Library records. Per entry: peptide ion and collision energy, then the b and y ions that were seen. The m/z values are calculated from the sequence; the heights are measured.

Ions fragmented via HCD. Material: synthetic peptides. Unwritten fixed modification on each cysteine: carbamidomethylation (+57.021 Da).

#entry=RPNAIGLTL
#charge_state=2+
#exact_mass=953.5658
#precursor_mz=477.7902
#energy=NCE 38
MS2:
mz:132.102 | height:380 | id:y1
mz:233.150 | height:500 | id:y2
mz:254.161 | height:40 | id:b2
mz:305.177 | height:30 | id:b6 2+
mz:368.204 | height:30 | id:b3
mz:412.243 | height:40 | id:b8 2+
mz:439.241 | height:240 | id:b4
mz:552.325 | height:160 | id:b5
mz:609.347 | height:999 | id:b6
mz:722.431 | height:529 | id:b7
mz:823.478 | height:160 | id:b8

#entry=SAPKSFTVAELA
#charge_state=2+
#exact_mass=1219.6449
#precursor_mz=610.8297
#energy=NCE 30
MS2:
mz:159.076 | height:190 | id:b2
mz:203.139 | height:659 | id:y2
mz:332.182 | height:30 | id:y3
mz:403.219 | height:50 | id:y4
mz:409.724 | height:170 | id:b8 2+
mz:445.243 | height:290 | id:b9 2+
mz:471.256 | height:40 | id:b5
mz:509.764 | height:120 | id:b10 2+
mz:531.795 | height:50 | id:y10 2+
mz:618.325 | height:40 | id:b6
mz:719.372 | height:190 | id:b7
mz:818.441 | height:380 | id:b8
mz:889.478 | height:320 | id:b9
mz:1018.520 | height:999 | id:b10
mz:1062.583 | height:70 | id:y10

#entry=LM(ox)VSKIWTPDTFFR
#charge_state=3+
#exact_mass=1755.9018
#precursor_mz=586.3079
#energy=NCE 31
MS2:
mz:175.119 | height:40 | id:y1
mz:261.127 | height:230 | id:b2
mz:322.187 | height:30 | id:y2
mz:360.195 | height:70 | id:b3
mz:391.695 | height:450 | id:y6 2+
mz:437.746 | height:30 | id:b7 2+
mz:442.219 | height:50 | id:y7 2+
mz:447.227 | height:20 | id:b4
mz:469.256 | height:50 | id:y3
mz:488.270 | height:80 | id:b8 2+
mz:570.303 | height:290 | id:y4
mz:575.322 | height:40 | id:b5
mz:655.848 | height:50 | id:y10 2+
mz:685.330 | height:190 | id:y5
mz:688.406 | height:80 | id:b6
mz:699.364 | height:50 | id:y11 2+
mz:748.898 | height:90 | id:y12 2+
mz:782.383 | height:999 | id:y6
mz:822.416 | height:120 | id:y13 2+
mz:874.486 | height:40 | id:b7
mz:883.431 | height:190 | id:y7
mz:975.533 | height:40 | id:b8
mz:1069.510 | height:220 | id:y8
mz:1182.594 | height:80 | id:y9

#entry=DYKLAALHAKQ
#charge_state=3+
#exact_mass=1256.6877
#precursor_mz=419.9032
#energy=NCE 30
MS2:
mz:147.076 | height:809 | id:y1
mz:242.137 | height:859 | id:y4 2+
mz:275.171 | height:430 | id:y2
mz:279.098 | height:120 | id:b2
mz:296.160 | height:20 | id:b5 2+
mz:298.679 | height:210 | id:y5 2+
mz:334.198 | height:260 | id:y6 2+
mz:346.208 | height:649 | id:y3
mz:369.716 | height:519 | id:y7 2+
mz:407.193 | height:80 | id:b3
mz:426.259 | height:999 | id:y8 2+
mz:456.751 | height:180 | id:b8 2+
mz:483.267 | height:909 | id:y4
mz:490.306 | height:929 | id:y9 2+
mz:492.269 | height:90 | id:b9 2+
mz:520.277 | height:240 | id:b4
mz:556.317 | height:100 | id:b10 2+
mz:571.838 | height:60 | id:y10 2+
mz:591.314 | height:230 | id:b5
mz:596.352 | height:200 | id:y5
mz:662.351 | height:360 | id:b6
mz:667.389 | height:320 | id:y6
mz:738.426 | height:490 | id:y7
mz:775.435 | height:160 | id:b7
mz:851.510 | height:200 | id:y8

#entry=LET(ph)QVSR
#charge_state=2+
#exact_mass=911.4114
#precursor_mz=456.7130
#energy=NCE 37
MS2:
mz:175.119 | height:509 | id:y1
mz:243.134 | height:420 | id:b2
mz:262.151 | height:909 | id:y2
mz:361.219 | height:929 | id:y3
mz:424.148 | height:30 | id:b3
mz:489.278 | height:999 | id:y4
mz:670.292 | height:20 | id:y5
mz:799.335 | height:30 | id:y6

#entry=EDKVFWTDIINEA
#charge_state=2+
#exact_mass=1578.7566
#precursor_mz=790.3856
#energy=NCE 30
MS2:
mz:219.098 | height:240 | id:y2
mz:333.140 | height:943 | id:y3
mz:373.172 | height:148 | id:b3
mz:446.225 | height:296 | id:y4
mz:472.240 | height:833 | id:b4
mz:511.235 | height:240 | id:b8 2+
mz:567.777 | height:148 | id:b9 2+
mz:619.309 | height:666 | id:b5
mz:745.862 | height:185 | id:b12 2+
mz:805.388 | height:259 | id:b6
mz:1021.463 | height:999 | id:b8
mz:1134.547 | height:759 | id:b9
mz:1247.631 | height:333 | id:b10

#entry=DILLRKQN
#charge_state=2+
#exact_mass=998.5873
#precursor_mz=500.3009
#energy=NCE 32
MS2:
mz:133.061 | height:86 | id:y1
mz:229.118 | height:599 | id:b2
mz:261.119 | height:143 | id:y2
mz:329.703 | height:57 | id:y5 2+
mz:342.202 | height:114 | id:b3
mz:386.245 | height:500 | id:y6 2+
mz:434.274 | height:271 | id:b7 2+
mz:442.787 | height:200 | id:y7 2+
mz:545.315 | height:214 | id:y4
mz:611.388 | height:57 | id:b5
mz:658.399 | height:599 | id:y5
mz:739.482 | height:228 | id:b6
mz:771.484 | height:999 | id:y6
mz:867.541 | height:57 | id:b7

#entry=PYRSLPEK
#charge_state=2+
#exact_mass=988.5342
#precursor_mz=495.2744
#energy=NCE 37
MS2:
mz:147.113 | height:829 | id:y1
mz:252.632 | height:20 | id:b4 2+
mz:261.123 | height:30 | id:b2
mz:276.155 | height:90 | id:y2
mz:309.174 | height:170 | id:b5 2+
mz:357.700 | height:180 | id:b6 2+
mz:373.208 | height:260 | id:y3
mz:417.224 | height:180 | id:b3
mz:422.222 | height:40 | id:b7 2+
mz:504.257 | height:300 | id:b4
mz:573.324 | height:30 | id:y5
mz:617.341 | height:999 | id:b5
mz:714.393 | height:60 | id:b6
mz:729.425 | height:60 | id:y6
mz:843.436 | height:470 | id:b7
mz:892.489 | height:150 | id:y7